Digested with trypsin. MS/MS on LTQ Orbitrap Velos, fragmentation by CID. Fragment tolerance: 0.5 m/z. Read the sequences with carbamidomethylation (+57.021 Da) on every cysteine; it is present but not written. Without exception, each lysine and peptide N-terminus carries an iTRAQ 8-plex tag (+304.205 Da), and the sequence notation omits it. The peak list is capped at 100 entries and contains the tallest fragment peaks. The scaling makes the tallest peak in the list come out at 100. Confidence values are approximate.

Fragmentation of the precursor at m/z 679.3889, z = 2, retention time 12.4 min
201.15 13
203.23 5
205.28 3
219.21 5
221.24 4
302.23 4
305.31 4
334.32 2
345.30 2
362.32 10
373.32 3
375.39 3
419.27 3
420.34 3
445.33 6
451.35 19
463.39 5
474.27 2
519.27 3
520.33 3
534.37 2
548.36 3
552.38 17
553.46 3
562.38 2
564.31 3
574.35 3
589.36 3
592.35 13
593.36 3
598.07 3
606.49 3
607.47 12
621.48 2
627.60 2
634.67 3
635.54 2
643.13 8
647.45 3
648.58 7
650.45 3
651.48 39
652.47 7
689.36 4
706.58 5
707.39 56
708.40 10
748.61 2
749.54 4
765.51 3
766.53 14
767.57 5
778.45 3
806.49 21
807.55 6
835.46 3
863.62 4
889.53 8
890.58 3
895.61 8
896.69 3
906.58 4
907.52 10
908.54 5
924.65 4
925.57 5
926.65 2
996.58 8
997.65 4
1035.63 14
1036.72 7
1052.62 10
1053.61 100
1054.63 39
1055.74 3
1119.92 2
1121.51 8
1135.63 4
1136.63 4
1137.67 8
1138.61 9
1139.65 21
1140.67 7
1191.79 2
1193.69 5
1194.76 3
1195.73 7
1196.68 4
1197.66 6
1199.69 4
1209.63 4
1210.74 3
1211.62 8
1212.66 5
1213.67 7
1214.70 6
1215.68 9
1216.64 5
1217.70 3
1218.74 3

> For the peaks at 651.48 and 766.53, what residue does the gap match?
The spacing comes out at 115.05. That corresponds to aspartate (D), residue mass 115.03.

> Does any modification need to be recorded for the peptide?
No.

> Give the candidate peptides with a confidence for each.
GTEDVTK (99%)

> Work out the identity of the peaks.
y1+ (451.35), y2+ (552.38), y3+ (651.48), y4+ (766.53), y5+ (895.61), y6+ (996.58), b1+ (362.32), b2+ (463.39), b3+ (592.35), b4+ (707.39), b5+ (806.49), b6+ (907.52), y2-H2O+ (534.37), b2-H2O+ (445.33), b3-H2O+ (574.35), b4-H2O+ (689.36), b6-H2O+ (889.53), a1+ (334.32), a3+ (564.31), y2+ isotope (553.46), b3+ isotope (593.36), y3+ isotope (652.47), b4+ isotope (708.40), y4+ isotope (767.57), b5+ isotope (807.55), b6-H2O+ isotope (890.58), y5+ isotope (896.69), b6+ isotope (908.54), y6+ isotope (997.65)

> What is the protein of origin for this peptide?
Solute carrier family 2, facilitated glucose transporter member 2 (Slc2a2, Q68FZ1, Rattus norvegicus), residues 263 to 269.

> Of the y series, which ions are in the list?
y1, y2, y3, y4, y5 and y6.

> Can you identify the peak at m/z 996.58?
That's y6+ at m/z 996.58, in other words the last 6 residues (TEDVTK), charge 1+.

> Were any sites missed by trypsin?
None were missed.